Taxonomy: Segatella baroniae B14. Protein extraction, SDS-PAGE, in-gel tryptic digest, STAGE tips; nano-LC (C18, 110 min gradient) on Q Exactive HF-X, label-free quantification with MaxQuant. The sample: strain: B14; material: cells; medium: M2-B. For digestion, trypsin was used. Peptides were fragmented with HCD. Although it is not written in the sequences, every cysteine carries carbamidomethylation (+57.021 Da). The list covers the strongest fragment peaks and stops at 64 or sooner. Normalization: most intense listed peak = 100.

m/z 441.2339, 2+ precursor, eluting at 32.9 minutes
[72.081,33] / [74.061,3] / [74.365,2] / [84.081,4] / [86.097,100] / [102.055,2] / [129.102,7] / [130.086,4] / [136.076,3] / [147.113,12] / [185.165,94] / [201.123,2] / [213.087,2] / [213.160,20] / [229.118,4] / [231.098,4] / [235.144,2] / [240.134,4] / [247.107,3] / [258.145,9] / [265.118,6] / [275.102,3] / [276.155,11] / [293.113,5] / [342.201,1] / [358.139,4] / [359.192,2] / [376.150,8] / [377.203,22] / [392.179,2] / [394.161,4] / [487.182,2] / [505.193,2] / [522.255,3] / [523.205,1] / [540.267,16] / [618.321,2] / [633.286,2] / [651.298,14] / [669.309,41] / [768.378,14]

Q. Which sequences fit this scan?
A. LVEYTEK
ID confidence: 99%

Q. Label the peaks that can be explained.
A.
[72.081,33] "immonium V" / [74.061,3] "immonium T" / [74.365,2] "?" / [84.081,4] "immonium K-NH3" / [86.097,100] "immonium L/I" / [102.055,2] "immonium E" / [129.102,7] "y(1)-H2O" / [130.086,4] "y(1)-NH3" / [136.076,3] "immonium Y" / [147.113,12] "y(1)" / [185.165,94] "a(2)" / [201.123,2] "int VE-CO" / [213.087,2] "int TE-H2O" / [213.160,20] "b(2)" / [229.118,4] "int VE" / [231.098,4] "int TE" / [235.144,2] "?" / [240.134,4] "?" / [247.107,3] "int YT-H2O" / [258.145,9] "y(2)-H2O" / [265.118,6] "int YT" / [275.102,3] "int EY-H2O" / [276.155,11] "y(2)" / [293.113,5] "int EY" / [342.201,1] "b(3)" / [358.139,4] "?" / [359.192,2] "y(3)-H2O" / [376.150,8] "int EYT-H2O" / [377.203,22] "y(3)" / [392.179,2] "int VEY" / [394.161,4] "int EYT" / [487.182,2] "?" / [505.193,2] "?" / [522.255,3] "y(4)-H2O" / [523.205,1] "int EYTE" / [540.267,16] "y(4)" / [618.321,2] "?" / [633.286,2] "?" / [651.298,14] "y(5)-H2O" / [669.309,41] "y(5)" / [768.378,14] "y(6)"